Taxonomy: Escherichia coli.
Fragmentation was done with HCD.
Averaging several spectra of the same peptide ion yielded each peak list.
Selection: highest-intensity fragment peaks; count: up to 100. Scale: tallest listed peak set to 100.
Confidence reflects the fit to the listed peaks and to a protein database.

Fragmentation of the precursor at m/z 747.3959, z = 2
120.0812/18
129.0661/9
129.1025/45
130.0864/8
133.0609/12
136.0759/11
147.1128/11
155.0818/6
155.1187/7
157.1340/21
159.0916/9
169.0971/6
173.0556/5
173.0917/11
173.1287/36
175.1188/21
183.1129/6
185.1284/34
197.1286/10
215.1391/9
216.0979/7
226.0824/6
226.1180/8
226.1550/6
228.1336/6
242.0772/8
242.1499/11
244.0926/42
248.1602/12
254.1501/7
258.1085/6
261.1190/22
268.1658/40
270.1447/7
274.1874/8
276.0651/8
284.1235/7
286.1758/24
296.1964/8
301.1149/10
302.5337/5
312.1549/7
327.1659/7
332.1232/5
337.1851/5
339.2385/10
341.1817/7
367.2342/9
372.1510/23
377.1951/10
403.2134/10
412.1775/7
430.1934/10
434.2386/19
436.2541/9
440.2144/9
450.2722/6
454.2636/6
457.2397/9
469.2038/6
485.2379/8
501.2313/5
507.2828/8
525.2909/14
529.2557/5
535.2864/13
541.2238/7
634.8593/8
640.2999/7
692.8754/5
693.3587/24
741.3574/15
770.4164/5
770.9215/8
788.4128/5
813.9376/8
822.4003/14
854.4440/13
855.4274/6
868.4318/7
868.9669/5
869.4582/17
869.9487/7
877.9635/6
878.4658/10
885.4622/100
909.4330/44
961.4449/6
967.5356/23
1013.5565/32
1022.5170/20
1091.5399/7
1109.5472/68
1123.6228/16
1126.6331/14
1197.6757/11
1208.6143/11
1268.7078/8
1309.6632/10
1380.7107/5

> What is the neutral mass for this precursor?
1492.777 Da [(m/z − 1.00728) × 2].

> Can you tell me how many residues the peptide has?
Peptide length = 14 residues.

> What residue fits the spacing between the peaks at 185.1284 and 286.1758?
Observed difference: 101.0474. Matching residue: threonine (T). Residue mass: 101.0477.

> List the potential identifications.
IATVSLSEGTTWTK
ID confidence: almost certain
Other possibilities: none in contention

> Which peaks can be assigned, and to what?
y1+ = 147.1128; y2+ = 248.1602; y3+ = 434.2386; y4+ = 535.2864; y6+ = 693.3587; y7+ = 822.4003; y8+ = 909.4330; y9+ = 1022.5170; y10+ = 1109.5472; y11+ = 1208.6143; y12+ = 1309.6632; y13+ = 1380.7107; b2+ = 185.1284; b3+ = 286.1758; y1-H2O+ = 129.1025; y1-NH3+ = 130.0864; y10-H2O+ = 1091.5399; b3-H2O+ = 268.1658; b4-H2O+ = 367.2342; b5-H2O+ = 454.2636; a2+ = 157.1340; imm(W) = 159.0916

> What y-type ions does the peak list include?
y1, y2, y3, y4, y6, y7, y8, y9, y10, y11, y12 and y13.

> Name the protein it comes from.
Cysteine desulfurase (sufS, P77444), residues 256 to 269.

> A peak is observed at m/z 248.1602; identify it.
Assignment for m/z 248.1602: y2+, i.e. the last 2 residues (TK), charge 1+.